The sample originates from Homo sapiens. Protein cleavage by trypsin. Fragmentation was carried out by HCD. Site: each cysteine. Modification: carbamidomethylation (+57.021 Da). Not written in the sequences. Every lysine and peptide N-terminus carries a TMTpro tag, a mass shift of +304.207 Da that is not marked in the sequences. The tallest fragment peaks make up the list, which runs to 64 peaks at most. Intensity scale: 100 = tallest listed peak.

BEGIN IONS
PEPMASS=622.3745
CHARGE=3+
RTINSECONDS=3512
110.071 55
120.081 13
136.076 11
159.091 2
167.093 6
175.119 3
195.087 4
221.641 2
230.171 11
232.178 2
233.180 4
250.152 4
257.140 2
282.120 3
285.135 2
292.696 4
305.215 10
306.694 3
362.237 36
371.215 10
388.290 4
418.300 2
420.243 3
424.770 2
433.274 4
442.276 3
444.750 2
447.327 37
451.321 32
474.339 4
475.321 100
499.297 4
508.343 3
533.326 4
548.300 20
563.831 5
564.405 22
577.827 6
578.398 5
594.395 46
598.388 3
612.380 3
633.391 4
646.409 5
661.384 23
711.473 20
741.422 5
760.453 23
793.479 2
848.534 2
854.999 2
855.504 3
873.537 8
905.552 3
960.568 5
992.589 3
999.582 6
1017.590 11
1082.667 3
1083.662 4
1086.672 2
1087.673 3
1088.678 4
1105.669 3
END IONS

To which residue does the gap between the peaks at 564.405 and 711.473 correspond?
Observed 147.068, residue mass 147.068, matched to phenylalanine (F).

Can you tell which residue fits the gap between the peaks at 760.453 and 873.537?
Between the peaks lies a gap of 113.084, matching leucine or isoleucine (L/I), for which the residue mass is 113.084.

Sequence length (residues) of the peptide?
The peptide has 11 residues.

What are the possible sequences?
QDIVLSGHFIK [0.99]

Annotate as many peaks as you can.
110.07 imm H
451.32 y1
760.45 b4
661.38 b3
564.41 y2
711.47 y3
548.30 b2
120.08 imm F
1017.59 b7
305.22 intact tag
873.54 b5
999.58 b7-H2O
167.09 int(GH-CO)
577.83 b8^2+
960.57 b6
433.27 b1
633.39 a3
195.09 int(GH)
992.59 y6
282.12 int(SGH)
1105.67 y7
905.55 y5
285.14 int(HF)
848.53 y4
424.77 y4^2+
257.14 int(HF-CO)

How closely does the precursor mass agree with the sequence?
Error -2.7 ppm vs. calculated m/z 622.3762.

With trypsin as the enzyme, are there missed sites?
No site was missed.

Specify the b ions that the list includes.
b1, b2, b3, b4, b5, b6, b7 and b8.